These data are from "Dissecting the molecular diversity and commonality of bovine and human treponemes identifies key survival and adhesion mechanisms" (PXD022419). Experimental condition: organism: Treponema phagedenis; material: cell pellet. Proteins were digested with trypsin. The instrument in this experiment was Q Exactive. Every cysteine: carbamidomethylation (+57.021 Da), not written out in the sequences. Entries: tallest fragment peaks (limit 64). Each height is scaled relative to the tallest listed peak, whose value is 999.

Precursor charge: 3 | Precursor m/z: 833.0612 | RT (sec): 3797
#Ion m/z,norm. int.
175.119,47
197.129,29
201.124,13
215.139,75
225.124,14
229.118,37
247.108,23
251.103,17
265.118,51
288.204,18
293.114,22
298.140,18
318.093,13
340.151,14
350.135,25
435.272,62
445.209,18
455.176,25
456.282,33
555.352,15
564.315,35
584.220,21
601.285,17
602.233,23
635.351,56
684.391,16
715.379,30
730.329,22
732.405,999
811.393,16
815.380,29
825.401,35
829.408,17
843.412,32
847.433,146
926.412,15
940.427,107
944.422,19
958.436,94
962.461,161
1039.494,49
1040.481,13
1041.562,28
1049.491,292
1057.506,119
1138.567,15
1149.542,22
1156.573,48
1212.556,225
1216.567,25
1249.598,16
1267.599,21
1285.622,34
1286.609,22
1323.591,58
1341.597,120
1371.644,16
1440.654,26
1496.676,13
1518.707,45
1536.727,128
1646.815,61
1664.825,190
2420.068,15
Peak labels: y1+ (175.119); y2+ (288.204); y3+ (435.272); y4+ (564.315); y5+ (635.351); y6+ (732.405); y7+ (847.433); y8+ (962.461); y9+ (1049.491); y10+ (1212.556); y11+ (1341.597); y12+ (1440.654); b5+ (602.233); b6+ (730.329); b7+ (843.412); b8+ (958.436); b9+ (1057.506); b10+ (1156.573); b11+ (1285.622); y6-NH3+ (715.379); y11-H2O+ (1323.591); b2-H2O+ (225.124); b3-H2O+ (340.151); b4-H2O+ (455.176); b5-H2O+ (584.220); b7-H2O+ (825.401); b8-H2O+ (940.427); b9-H2O+ (1039.494); b9-NH3+ (1040.481); b10-H2O+ (1138.567); b11-H2O+ (1267.599); a2+ (215.139); internal LD-CO (201.124); internal LD (229.118); internal YS (251.103); internal EY-CO (265.118); internal EY (293.114); internal PAE (298.140); internal SDD (318.093); internal PAEF (445.209); internal KIDV (456.282)
Shortlist:
  ELDDEKIDVVEYSDDPAEFIR | very high
Chemical formula: C109H165N25O42
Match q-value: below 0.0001
Order not shown by the fragments: E1-E5